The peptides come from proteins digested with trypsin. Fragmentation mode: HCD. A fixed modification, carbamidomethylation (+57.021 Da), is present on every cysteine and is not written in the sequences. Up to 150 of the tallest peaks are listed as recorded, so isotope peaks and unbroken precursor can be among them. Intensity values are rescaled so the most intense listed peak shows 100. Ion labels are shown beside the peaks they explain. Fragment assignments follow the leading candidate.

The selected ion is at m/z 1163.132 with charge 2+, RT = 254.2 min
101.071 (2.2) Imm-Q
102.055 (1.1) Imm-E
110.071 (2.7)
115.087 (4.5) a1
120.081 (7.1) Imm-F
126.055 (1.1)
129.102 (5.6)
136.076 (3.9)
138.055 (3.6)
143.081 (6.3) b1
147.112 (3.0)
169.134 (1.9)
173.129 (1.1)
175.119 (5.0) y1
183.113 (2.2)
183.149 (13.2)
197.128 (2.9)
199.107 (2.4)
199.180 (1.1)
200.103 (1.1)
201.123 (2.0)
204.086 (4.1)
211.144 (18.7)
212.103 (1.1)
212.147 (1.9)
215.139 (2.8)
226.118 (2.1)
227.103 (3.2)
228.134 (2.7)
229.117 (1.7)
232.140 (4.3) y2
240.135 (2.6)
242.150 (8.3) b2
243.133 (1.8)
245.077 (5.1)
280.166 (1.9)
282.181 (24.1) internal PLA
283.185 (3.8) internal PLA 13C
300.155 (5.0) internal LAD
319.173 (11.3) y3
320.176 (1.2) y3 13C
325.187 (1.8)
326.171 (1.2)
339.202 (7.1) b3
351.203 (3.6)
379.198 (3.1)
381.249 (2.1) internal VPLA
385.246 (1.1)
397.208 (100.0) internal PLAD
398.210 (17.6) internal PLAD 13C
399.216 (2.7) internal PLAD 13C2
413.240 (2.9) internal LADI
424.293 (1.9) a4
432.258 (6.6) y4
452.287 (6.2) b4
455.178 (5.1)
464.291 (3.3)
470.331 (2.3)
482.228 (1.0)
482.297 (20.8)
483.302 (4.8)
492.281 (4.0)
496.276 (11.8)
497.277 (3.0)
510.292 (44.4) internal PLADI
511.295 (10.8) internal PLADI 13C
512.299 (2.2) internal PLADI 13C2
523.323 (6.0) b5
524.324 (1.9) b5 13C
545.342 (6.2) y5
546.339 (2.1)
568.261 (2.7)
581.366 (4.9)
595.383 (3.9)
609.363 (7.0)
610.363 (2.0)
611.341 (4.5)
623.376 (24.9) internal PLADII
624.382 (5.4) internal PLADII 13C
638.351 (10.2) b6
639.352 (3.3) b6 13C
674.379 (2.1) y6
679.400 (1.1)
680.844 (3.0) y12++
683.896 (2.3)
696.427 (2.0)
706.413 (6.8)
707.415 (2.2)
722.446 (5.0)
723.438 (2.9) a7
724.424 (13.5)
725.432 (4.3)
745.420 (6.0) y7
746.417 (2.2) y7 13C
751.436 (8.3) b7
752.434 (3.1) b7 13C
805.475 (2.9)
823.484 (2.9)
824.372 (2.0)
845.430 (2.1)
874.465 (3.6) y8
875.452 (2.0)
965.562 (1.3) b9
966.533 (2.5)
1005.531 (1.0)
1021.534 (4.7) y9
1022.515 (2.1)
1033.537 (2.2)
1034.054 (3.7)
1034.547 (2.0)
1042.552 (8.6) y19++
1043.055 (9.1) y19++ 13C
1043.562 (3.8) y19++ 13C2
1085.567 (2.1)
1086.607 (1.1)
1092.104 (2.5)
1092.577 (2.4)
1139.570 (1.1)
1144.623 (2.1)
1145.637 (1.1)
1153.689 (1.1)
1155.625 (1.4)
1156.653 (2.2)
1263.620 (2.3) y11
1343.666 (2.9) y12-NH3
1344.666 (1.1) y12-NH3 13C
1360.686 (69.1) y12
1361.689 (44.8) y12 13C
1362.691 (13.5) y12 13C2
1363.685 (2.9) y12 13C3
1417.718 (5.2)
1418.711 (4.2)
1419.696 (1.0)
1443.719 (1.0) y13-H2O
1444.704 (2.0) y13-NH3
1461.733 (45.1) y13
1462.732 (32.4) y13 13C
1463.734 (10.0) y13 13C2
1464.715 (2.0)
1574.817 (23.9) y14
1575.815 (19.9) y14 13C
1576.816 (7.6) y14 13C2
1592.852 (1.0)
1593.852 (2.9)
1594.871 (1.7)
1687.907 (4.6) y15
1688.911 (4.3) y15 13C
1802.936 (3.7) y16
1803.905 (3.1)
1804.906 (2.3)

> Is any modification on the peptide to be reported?
Yes, the peptide carries carbamylation on the N-terminus.

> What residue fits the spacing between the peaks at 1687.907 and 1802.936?
The two peaks differ by 115.029; this matches aspartate (D), residue mass 115.027.

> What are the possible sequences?
* (carb)-VVPLADIITPNQFEAELLSGR	0.99

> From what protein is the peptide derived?
Pyridoxal kinase (PDXK, O00764), residues 140 to 160.

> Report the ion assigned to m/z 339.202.
m/z 339.202 is due to b3, that is, the first 3 residues (VVP), charge 1+.

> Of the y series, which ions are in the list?
y1, y2, y3, y4, y5, y6, y7, y8, y9, y11, y12, y13, y14, y15, y16 and y19.

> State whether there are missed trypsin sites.
Count: 0.